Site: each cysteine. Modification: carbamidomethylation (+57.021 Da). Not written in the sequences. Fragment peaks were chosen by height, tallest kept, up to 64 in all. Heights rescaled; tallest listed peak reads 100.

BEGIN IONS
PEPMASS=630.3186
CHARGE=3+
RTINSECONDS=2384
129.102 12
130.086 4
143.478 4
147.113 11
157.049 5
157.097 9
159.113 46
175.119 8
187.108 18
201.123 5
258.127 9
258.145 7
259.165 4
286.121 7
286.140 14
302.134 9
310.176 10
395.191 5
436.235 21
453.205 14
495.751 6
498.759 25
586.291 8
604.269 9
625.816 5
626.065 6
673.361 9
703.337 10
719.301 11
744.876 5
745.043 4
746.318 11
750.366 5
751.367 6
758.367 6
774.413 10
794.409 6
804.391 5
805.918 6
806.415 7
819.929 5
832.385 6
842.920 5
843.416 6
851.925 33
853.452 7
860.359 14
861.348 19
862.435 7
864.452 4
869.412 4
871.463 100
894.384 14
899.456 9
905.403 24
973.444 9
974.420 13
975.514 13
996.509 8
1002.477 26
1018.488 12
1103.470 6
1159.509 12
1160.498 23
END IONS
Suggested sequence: SVDVDKNM(ox)IPTGNIVDR
ID confidence: 99%
Other candidates: -
PTMs: oxidation on M8 | Formula: C78H133N23O29S | Theoretical neutral mass: 1887.9360 Da | Intensity explained: 45% | Cleavages seen: 9 of 16 | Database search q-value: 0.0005
Labelled peaks: 175.119 is y1 +R, 673.361 is y6, 774.413 is y7 +T, 871.463 is y8 +P, 436.235 is y8^2, 744.876 is y13^2, 794.409 is y14^2 +V, 851.925 is y15^2 +D, 187.108 is b2 +SV, 302.134 is b3 +D, 758.367 is b7, 905.403 is b8 +M(ox), 453.205 is b8^2, 1018.488 is b9 +I, 853.452 is y8-H2O, 819.929 is y15-CH4SO^2, 842.920 is y15-H2O^2, 843.416 is y15-NH3^2, 159.113 is a2

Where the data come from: The sample was digested using trypsin. Measurements were performed with Orbitrap Ascend as the instrument.